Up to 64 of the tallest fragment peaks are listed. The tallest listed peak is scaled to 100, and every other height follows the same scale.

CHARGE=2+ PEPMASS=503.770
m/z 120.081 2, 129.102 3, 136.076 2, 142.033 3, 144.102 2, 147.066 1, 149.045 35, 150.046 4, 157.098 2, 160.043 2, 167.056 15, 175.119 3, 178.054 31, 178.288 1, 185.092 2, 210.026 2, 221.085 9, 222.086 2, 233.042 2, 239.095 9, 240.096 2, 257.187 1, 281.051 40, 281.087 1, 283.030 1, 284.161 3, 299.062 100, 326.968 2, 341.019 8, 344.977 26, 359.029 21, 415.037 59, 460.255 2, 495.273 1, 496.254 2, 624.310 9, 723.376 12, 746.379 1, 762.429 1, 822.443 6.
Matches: {"SPVVQSFSR": 0.90}
Elemental formula: C44H71N13O14
Theoretical neutral mass: 1005.5243 Da
Bond coverage: 6 of 8
Cleavage: one end was not made by the enzyme
Residues the ladder does not order: S6-S8
Ions assigned: [(175.119, "y(1)+"), (496.254, "y(4)+"), (624.310, "y(5)+"), (723.376, "y(6)+"), (822.443, "y(7)+"), (460.255, "y(8)++"), (185.092, "b(2)+"), (284.161, "b(3)+"), (157.098, "a(2)+"), (120.081, "F immonium")]

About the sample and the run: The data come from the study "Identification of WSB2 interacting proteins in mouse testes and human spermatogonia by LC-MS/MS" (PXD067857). Organisms in this study: Homo sapiens and Mus musculus. Anti-WSB2 or IgG immunoprecipitation with Protein A Dynabeads, SDS elution, SDS-PAGE, in-gel reduction, alkylation and trypsin digestion, C18 StageTip cleanup; Orbitrap Fusion Lumos HCD, label-free quantification. Experimental condition: material: spermatogonia cell line lysate; treatment: control IgG pull-down. Digestion of the proteins employed trypsin. Instrument of acquisition: Orbitrap Fusion Lumos. These are deconvoluted peaks, so an ion of higher charge, the precursor included, can appear at its 1+ m/z.